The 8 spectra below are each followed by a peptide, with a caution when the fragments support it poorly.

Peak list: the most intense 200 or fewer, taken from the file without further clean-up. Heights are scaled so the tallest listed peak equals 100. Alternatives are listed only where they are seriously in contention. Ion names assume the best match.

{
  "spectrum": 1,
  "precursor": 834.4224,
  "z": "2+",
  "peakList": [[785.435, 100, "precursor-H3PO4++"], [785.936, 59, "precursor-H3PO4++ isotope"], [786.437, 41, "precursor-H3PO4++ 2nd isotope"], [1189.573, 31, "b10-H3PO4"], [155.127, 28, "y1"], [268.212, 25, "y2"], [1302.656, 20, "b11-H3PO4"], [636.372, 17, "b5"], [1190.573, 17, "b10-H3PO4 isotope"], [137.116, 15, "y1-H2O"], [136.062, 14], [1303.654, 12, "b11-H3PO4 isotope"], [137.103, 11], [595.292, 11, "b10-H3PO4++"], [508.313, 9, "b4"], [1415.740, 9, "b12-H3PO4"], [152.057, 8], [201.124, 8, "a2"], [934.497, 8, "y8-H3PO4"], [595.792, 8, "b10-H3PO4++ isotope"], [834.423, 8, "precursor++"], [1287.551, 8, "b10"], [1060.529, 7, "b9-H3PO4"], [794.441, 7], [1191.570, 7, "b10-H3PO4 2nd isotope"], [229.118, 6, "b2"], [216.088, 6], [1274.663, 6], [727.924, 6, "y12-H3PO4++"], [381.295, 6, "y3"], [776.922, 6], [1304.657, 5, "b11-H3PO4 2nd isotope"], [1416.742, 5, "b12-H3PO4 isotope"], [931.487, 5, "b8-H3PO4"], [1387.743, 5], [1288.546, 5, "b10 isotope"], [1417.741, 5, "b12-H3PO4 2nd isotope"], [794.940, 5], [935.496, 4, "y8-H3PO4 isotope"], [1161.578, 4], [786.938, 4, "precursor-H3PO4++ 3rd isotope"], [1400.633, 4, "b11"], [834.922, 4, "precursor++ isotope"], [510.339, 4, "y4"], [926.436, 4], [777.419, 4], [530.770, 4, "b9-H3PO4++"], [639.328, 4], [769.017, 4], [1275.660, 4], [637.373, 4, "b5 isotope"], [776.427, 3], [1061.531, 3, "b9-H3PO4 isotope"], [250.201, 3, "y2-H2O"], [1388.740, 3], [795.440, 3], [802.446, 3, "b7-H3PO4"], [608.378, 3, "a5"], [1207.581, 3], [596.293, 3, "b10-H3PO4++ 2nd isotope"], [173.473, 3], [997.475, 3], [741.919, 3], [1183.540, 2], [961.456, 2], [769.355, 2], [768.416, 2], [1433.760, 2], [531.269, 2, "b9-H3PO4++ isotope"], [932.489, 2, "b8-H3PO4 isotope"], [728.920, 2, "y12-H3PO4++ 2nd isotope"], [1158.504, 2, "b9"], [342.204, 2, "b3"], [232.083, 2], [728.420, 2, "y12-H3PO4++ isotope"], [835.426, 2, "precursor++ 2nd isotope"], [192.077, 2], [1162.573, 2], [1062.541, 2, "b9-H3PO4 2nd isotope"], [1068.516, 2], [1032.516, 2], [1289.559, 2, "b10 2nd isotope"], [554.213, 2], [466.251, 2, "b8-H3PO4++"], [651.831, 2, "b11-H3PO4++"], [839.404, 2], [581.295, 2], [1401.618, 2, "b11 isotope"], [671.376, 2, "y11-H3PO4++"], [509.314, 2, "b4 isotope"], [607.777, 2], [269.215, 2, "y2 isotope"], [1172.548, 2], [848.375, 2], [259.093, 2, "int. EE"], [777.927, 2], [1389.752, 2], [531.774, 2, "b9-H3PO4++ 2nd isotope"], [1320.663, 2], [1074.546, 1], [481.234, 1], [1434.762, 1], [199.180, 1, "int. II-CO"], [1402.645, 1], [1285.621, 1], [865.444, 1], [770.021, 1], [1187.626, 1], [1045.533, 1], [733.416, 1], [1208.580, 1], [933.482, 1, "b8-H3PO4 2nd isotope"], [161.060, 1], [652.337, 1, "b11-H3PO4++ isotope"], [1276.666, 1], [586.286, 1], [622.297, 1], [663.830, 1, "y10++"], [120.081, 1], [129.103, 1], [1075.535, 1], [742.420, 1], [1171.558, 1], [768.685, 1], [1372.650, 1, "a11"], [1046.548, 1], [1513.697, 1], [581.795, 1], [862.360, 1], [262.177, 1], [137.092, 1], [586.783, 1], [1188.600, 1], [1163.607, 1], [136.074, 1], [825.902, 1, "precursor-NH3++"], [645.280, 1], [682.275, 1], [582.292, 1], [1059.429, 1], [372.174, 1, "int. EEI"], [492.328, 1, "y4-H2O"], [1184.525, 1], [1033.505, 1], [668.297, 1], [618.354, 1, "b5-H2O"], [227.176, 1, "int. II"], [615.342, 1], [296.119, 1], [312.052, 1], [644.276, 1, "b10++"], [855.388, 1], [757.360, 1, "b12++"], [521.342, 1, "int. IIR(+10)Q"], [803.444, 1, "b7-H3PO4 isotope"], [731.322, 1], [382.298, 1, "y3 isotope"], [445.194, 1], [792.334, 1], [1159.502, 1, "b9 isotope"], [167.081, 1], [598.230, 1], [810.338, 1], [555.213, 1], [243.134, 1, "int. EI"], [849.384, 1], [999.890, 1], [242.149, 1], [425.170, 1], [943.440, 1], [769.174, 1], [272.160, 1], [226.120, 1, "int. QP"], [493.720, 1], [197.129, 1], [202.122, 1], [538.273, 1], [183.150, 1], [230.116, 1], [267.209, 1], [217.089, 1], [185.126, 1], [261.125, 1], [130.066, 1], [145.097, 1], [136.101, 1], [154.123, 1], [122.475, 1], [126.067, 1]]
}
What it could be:
1. DIIR(+10)QPS(ph)EEEIIK(+8) - 0.99
Chemical formula: C56[13C]12H117N12[15N]6O27P; Monoisotopic mass: 1666.8298 Da

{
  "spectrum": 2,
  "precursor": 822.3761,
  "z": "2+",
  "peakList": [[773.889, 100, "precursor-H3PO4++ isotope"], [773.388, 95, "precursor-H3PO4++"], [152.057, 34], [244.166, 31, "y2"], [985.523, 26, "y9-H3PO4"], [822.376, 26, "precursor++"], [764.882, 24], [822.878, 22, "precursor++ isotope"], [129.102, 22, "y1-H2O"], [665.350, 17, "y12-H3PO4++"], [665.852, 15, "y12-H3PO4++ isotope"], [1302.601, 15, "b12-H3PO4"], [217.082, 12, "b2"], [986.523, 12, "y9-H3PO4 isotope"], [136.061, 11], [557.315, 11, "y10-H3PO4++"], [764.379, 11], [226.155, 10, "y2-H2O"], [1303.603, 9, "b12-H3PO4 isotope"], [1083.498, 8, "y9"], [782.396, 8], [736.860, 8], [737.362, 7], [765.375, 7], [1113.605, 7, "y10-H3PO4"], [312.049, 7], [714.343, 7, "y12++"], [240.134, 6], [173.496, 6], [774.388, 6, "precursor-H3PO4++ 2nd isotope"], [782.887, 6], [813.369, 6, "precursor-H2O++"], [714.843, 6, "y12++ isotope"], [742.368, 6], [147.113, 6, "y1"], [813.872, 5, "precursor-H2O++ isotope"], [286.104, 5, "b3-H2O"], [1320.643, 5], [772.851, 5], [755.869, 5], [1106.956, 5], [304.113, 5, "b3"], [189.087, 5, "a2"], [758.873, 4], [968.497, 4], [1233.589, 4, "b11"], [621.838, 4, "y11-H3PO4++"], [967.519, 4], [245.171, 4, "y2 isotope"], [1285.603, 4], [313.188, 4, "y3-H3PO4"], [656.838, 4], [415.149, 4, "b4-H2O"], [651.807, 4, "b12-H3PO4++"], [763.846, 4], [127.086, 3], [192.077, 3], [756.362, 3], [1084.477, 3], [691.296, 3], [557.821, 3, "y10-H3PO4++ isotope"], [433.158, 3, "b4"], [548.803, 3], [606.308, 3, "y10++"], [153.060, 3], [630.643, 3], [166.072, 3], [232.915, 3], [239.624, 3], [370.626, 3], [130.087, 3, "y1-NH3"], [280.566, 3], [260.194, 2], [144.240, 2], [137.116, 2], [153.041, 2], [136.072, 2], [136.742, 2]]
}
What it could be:
1. TDSEKPFRGSQS(ph)PK - 0.98
Chemical formula: C66H107N20O27P; Monoisotopic mass: 1642.7352 Da

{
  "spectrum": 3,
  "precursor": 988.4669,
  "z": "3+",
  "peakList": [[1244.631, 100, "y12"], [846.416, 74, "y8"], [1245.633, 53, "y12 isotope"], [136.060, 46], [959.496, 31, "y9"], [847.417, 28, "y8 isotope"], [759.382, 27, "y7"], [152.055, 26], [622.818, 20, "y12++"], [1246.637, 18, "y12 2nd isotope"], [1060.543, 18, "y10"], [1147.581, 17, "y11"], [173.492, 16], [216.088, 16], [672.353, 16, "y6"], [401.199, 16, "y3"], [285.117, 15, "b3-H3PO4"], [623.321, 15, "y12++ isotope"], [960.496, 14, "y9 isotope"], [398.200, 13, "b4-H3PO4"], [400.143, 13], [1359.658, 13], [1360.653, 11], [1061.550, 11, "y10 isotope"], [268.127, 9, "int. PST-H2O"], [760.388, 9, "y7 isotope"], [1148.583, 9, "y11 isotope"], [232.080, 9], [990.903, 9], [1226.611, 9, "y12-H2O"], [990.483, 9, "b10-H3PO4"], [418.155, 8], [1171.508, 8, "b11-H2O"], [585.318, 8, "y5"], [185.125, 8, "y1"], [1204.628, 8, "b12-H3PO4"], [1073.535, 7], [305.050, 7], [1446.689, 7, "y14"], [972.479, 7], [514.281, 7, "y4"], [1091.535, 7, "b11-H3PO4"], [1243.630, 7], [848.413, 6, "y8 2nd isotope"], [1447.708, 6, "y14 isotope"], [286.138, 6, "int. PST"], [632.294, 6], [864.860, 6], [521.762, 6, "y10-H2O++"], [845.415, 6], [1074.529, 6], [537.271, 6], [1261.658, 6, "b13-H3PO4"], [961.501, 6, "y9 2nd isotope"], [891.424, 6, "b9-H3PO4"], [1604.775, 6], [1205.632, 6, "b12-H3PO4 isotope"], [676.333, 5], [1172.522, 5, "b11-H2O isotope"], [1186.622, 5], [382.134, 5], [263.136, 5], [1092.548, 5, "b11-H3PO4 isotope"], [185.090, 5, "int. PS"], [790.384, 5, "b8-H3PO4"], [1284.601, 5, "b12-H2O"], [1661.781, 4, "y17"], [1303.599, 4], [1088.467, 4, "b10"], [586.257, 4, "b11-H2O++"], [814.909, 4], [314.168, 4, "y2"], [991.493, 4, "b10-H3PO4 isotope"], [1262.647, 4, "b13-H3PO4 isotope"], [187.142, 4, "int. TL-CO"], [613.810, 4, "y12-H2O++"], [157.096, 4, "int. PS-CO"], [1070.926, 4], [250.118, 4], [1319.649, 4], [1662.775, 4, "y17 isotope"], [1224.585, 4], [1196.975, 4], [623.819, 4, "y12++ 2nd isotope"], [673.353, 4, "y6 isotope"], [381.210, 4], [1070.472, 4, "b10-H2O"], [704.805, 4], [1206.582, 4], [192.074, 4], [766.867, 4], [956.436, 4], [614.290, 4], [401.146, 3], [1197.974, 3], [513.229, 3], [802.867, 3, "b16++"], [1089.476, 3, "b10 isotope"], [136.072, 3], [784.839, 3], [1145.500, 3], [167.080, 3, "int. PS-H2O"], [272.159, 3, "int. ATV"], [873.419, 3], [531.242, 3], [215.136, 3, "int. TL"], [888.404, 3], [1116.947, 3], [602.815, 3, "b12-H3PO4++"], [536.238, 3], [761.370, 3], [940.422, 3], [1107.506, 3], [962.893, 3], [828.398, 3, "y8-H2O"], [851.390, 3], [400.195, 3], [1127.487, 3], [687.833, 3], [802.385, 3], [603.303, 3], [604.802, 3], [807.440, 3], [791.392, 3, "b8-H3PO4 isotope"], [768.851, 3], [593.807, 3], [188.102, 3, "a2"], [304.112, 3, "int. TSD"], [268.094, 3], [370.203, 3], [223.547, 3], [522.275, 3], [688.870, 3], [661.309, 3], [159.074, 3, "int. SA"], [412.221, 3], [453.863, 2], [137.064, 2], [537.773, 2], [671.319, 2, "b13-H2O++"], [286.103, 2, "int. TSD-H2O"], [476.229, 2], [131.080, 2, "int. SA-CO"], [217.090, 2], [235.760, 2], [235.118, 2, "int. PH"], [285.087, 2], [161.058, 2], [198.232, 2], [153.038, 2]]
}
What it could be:
1. SQS(ph)LPHSATVTLGGTSDPSTLSSSALSER(+10) - 0.70
2. SQSLPHS(ph)ATVTLGGTSDPSTLSSSALSER(+10) - 0.15
3. S(ph)QSLPHSATVTLGGTSDPSTLSSSALSER(+10) - 0.10

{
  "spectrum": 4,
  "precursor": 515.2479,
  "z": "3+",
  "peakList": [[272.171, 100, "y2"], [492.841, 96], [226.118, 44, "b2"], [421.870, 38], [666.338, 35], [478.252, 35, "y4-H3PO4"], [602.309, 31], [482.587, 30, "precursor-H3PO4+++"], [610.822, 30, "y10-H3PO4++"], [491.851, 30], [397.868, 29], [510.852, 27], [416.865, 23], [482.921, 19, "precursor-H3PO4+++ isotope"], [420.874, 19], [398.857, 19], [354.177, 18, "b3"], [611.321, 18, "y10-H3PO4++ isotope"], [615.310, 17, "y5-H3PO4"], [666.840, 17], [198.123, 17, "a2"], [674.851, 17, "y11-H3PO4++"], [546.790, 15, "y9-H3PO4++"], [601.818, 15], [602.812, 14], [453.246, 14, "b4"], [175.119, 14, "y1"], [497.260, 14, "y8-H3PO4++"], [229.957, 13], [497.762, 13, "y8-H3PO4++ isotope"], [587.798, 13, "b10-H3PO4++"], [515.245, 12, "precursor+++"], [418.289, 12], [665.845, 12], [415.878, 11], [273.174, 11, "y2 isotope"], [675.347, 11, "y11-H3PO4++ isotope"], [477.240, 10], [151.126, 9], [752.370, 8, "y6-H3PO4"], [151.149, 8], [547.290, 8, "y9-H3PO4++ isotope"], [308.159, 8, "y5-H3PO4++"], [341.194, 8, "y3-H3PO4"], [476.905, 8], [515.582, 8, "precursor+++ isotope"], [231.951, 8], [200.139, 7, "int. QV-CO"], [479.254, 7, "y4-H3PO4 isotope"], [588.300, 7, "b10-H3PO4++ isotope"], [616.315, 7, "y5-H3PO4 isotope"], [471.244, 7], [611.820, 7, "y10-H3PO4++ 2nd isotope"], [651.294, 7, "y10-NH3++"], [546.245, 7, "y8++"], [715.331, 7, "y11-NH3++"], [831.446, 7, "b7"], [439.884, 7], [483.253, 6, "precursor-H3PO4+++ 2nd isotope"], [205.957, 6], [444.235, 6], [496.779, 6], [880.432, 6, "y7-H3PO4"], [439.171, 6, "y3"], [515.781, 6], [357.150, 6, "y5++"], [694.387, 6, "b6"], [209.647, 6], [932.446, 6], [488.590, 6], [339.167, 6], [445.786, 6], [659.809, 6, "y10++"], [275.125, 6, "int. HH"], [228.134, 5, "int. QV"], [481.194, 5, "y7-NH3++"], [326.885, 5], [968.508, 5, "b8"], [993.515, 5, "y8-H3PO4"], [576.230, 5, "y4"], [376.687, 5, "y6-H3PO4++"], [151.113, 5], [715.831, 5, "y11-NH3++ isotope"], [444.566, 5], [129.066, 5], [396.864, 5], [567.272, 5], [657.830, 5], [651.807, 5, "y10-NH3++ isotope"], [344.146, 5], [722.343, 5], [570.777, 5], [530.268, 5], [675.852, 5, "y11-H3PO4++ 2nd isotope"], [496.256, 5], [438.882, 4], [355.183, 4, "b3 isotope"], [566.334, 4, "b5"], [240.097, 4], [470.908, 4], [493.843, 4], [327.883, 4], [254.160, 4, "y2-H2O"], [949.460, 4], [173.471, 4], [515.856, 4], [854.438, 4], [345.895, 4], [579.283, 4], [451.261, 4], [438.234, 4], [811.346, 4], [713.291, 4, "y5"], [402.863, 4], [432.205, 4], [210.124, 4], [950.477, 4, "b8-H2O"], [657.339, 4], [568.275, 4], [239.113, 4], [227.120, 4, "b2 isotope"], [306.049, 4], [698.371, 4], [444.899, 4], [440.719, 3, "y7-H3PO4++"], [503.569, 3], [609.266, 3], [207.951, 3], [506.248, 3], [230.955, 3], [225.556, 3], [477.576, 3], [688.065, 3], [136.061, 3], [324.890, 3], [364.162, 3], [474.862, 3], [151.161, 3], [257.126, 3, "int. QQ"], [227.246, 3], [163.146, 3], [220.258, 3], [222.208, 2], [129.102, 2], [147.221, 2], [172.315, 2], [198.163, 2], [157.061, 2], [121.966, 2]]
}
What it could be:
1. PQQVIQHHHS(ph)PR - 0.99
Chemical formula: C63H99N24O20P; Monoisotopic mass: 1542.7205 Da

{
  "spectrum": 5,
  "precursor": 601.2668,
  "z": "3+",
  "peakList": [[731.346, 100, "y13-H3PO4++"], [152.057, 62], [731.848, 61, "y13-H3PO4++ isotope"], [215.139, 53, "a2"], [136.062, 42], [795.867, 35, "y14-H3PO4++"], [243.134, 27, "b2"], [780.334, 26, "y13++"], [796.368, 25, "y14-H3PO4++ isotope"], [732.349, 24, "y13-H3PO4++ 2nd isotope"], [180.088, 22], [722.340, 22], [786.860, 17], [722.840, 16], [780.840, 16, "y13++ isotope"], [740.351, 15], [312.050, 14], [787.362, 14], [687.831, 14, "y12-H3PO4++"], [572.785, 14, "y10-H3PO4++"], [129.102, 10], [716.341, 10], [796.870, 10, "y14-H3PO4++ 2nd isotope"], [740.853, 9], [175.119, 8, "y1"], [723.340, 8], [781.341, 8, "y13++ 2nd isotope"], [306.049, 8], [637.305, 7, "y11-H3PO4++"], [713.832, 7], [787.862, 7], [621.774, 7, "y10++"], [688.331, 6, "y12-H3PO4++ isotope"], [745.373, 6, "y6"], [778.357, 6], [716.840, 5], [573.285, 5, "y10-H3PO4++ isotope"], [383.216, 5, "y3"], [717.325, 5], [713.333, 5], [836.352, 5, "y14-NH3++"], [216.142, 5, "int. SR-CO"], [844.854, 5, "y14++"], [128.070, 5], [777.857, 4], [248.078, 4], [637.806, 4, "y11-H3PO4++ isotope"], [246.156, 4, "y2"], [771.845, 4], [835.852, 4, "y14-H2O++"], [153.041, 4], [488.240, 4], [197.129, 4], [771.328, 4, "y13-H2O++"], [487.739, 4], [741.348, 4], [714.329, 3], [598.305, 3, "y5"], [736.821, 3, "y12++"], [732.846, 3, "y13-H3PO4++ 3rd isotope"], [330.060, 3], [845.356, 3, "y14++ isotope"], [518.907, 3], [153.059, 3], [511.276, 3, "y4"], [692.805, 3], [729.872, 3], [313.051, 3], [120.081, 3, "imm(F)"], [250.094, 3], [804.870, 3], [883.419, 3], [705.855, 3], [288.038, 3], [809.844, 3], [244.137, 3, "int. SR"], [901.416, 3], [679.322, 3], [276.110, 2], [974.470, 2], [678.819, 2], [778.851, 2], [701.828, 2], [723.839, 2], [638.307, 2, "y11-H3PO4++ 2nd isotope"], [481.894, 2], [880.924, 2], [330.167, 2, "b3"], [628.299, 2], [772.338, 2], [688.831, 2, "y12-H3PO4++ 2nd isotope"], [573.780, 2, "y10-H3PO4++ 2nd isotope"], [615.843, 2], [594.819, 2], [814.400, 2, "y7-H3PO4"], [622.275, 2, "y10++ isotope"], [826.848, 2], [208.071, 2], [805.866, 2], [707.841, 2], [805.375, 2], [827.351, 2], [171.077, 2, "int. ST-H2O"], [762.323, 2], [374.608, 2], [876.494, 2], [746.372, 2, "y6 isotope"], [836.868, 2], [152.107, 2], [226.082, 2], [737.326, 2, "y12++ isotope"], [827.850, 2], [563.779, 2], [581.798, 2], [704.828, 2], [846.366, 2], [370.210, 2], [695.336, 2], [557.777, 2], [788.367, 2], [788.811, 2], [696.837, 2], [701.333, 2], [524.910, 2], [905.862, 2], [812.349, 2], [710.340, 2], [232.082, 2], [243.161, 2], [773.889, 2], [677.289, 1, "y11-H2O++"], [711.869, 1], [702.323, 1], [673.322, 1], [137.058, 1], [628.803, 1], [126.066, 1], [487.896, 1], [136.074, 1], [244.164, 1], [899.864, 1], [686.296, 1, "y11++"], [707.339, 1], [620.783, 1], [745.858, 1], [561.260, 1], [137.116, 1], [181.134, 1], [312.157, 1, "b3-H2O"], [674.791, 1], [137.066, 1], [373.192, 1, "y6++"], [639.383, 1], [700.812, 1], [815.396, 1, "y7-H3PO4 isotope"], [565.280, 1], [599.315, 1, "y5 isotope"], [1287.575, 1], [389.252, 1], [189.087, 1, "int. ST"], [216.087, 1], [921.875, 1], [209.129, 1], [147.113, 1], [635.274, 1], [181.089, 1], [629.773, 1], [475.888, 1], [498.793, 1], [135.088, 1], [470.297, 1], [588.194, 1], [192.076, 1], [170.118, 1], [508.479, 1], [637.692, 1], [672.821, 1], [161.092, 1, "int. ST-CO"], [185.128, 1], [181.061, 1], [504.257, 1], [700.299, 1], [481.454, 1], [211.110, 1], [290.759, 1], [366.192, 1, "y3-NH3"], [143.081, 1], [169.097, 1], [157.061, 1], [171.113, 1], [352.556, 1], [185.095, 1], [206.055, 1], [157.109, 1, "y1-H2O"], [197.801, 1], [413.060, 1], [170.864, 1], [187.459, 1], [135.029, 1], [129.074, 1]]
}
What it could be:
1. LESTESRSS(ph)FSQHAR - 0.70
2. LESTESRS(ph)SFSQHAR - 0.20
3. LESTES(ph)RSSFSQHAR - 0.10

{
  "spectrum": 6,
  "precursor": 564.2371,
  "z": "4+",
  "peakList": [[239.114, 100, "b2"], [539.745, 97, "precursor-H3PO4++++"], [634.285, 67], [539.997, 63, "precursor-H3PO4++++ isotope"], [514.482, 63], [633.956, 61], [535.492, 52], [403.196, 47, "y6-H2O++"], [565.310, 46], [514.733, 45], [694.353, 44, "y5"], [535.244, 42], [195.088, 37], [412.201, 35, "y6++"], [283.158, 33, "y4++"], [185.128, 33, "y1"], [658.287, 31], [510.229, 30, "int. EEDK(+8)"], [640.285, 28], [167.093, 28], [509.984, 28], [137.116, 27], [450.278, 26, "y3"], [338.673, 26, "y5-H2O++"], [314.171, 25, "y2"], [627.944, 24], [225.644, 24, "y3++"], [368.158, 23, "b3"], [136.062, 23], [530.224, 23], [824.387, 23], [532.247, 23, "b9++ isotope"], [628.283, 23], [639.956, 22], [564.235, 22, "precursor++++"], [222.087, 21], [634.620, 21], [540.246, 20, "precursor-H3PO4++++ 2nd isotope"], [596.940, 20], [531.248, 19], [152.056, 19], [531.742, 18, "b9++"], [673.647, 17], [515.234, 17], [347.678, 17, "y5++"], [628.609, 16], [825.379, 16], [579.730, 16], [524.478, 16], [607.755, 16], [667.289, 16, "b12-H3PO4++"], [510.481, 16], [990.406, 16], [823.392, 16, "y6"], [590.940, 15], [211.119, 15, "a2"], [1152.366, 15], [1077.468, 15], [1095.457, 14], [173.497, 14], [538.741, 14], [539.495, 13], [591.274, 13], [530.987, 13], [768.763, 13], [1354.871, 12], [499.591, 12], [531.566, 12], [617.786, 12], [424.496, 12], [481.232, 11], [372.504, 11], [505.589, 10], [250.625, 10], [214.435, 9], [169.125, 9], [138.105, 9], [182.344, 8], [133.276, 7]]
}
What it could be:
1. THELR(+10)QGDDS(ph)SDEEDK(+8)ER(+10) - 0.60
2. THELR(+10)QGDDSS(ph)DEEDK(+8)ER(+10) - 0.35

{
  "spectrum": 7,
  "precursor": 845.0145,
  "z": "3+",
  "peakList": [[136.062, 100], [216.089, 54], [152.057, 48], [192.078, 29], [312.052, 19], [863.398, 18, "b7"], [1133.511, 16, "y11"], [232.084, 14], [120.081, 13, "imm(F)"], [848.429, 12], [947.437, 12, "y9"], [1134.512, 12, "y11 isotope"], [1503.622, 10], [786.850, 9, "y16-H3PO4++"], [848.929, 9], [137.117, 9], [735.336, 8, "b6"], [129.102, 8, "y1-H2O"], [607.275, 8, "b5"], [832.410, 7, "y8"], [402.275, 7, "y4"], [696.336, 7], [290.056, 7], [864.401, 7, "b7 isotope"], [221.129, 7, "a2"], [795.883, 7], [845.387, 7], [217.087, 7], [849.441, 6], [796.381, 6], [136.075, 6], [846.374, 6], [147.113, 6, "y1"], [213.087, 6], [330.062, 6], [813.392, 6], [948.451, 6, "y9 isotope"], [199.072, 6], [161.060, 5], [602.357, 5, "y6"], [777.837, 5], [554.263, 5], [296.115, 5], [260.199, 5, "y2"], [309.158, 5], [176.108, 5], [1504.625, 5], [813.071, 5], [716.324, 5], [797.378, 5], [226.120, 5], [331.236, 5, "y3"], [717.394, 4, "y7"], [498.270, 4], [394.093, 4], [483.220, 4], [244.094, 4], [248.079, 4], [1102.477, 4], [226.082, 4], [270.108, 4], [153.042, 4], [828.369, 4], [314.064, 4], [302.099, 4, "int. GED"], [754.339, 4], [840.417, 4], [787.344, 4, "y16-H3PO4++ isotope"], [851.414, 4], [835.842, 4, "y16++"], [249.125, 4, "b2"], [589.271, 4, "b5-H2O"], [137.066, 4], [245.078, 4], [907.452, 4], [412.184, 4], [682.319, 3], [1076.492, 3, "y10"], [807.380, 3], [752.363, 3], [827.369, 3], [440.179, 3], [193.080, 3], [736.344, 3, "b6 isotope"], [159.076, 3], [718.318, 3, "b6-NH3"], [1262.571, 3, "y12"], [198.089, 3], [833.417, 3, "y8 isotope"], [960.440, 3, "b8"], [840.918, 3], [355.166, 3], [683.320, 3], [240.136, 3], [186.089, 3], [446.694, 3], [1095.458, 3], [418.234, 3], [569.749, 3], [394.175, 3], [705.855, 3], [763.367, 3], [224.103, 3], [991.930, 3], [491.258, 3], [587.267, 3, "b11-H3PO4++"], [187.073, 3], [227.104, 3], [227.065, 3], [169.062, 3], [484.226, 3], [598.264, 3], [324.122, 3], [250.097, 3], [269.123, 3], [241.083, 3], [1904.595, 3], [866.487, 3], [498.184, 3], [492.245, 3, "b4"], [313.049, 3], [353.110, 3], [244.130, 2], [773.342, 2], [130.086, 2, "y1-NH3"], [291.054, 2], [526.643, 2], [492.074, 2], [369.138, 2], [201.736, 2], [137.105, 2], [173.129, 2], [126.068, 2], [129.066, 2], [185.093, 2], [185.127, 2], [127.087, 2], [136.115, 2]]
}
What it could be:
1. FTDKDQQPS(ph)GSEGEDDDAEAALK - 0.55
2. FTDKDQQPSGS(ph)EGEDDDAEAALK - 0.40

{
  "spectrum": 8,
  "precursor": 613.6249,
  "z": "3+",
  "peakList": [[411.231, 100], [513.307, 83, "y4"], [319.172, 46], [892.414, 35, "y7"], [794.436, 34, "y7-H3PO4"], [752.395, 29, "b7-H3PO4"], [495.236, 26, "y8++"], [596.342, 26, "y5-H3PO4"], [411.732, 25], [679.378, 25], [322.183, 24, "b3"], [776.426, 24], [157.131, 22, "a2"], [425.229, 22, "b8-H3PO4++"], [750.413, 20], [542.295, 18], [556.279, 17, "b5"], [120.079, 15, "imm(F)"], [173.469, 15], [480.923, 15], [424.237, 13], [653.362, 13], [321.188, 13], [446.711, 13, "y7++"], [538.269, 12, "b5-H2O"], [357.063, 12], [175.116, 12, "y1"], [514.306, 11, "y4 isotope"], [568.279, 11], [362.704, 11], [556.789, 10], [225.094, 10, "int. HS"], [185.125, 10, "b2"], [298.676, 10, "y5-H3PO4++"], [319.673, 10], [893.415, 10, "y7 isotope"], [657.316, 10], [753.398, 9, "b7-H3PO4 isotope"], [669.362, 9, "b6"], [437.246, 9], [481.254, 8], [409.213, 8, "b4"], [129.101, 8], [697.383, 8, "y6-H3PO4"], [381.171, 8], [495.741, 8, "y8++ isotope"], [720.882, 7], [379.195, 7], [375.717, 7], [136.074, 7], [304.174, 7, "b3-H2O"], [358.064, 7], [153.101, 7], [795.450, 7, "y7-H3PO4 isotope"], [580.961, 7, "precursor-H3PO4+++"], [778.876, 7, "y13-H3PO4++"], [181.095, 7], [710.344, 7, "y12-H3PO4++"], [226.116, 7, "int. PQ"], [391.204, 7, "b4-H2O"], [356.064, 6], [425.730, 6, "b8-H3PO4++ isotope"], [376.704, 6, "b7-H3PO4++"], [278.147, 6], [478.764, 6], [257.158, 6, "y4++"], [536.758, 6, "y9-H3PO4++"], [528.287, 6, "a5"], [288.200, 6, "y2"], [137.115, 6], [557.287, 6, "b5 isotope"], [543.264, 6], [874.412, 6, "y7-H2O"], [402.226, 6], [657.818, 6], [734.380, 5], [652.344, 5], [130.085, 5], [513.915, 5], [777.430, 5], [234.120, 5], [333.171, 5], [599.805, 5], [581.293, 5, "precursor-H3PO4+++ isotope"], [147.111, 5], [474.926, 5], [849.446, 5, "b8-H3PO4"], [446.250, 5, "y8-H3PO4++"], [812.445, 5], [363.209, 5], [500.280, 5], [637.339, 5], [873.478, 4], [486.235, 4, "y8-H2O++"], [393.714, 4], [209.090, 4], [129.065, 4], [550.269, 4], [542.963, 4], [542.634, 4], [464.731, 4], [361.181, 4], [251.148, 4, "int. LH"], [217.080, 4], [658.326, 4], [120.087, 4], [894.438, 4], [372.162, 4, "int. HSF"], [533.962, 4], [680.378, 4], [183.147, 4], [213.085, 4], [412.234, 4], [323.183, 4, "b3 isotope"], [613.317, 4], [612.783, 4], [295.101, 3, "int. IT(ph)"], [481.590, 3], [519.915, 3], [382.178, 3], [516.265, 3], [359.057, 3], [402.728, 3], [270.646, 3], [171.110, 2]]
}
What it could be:
1. ALHSFIT(ph)PPTT(ph)PQLR - 0.99
Chemical formula: C77H125N21O27P2; Monoisotopic mass: 1837.8529 Da

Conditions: Biological source: Homo sapiens. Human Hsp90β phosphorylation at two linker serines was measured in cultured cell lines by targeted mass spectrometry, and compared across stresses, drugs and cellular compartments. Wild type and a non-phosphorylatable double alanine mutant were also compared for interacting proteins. Spectra were acquired on Orbitrap Fusion.